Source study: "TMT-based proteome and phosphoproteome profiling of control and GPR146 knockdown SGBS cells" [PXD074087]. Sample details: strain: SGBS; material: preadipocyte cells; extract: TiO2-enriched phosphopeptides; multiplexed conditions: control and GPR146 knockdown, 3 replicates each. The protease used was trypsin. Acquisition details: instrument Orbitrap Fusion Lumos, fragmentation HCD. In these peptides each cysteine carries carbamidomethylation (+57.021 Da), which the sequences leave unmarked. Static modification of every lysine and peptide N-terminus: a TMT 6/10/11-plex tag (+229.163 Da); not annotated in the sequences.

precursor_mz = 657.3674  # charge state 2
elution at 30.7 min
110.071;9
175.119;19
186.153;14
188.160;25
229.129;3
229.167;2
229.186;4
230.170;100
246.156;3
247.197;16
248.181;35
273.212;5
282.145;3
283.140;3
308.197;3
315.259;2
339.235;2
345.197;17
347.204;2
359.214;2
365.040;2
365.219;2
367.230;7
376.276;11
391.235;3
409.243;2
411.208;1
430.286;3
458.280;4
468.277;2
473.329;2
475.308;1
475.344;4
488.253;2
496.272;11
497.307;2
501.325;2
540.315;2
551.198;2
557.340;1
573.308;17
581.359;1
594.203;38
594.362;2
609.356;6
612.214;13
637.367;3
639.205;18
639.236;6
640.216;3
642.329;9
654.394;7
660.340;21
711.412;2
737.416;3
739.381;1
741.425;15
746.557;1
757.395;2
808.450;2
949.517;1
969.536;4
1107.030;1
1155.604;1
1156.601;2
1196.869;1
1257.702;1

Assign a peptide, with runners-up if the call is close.
DIDSPPITAR (99%)

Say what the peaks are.
175.119: y(1) | 229.129: y(2)-NH3 | 230.170: intact tag | 246.156: y(2) | 282.145: internal SPP | 308.197: internal PPI | 345.197: b(1) | 347.204: y(3) | 409.243: internal PPIT | 430.286: a(2) | 458.280: b(2) | 540.315: y(5)-NH3 | 557.340: y(5) | 573.308: b(3) | 637.367: y(6)-NH3 | 642.329: b(4)-H2O | 654.394: y(6) | 660.340: b(4) | 739.381: b(5)-H2O | 741.425: y(7) | 757.395: b(5) | 949.517: b(7)-H2O | 969.536: y(9)

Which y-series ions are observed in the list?
y1, y2, y3, y5, y6, y7 and y9.

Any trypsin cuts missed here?
No missed cleavages.

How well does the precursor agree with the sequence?
Referenced to the computed m/z of 657.3668, the error is +1.0 ppm.

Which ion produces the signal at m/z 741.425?
Peak m/z 741.425 -> y(7): the last 7 residues (SPPITAR), charge 1+.